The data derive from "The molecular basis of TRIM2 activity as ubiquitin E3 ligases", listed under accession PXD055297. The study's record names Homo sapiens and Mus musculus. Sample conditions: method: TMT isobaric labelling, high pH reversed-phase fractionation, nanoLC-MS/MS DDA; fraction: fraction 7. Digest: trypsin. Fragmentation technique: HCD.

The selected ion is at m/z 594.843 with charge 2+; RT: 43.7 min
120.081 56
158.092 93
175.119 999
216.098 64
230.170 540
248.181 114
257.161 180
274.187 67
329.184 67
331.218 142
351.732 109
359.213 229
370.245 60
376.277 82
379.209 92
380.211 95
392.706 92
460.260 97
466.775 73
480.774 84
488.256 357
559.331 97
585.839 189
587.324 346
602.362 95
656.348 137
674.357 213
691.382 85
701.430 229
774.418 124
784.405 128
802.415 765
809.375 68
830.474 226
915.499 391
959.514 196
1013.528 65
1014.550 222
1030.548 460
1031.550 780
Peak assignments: 158.09 (y(1)-NH3) | 175.12 (y(1)) | 216.10 (internal SQ) | 230.17 (cleaved tag) | 257.16 (y(2)-NH3) | 274.19 (y(2)) | 329.18 (internal SQL) | 331.22 (a(1)) | 359.21 (b(1)) | 370.25 (y(3)-NH3) | 460.26 (a(2)) | 488.26 (b(2)) | 559.33 (a(3)) | 585.84 (precursor-H2O++) | 587.32 (b(3)) | 602.36 (y(5)) | 656.35 (b(4)-H2O) | 674.36 (b(4)) | 701.43 (y(6)) | 774.42 (a(5)) | 784.41 (b(5)-H2O) | 802.42 (b(5)) | 830.47 (y(7)) | 915.50 (b(6))
Potential peptides: {"(tmt)-EEVSQLVR": 0.99}
Modified residues: a TMT 6/10/11-plex tag on the N-terminus
Matched intensity: 69%
Bonds covered: 7 of 7
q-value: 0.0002
Order not shown by the fragments: none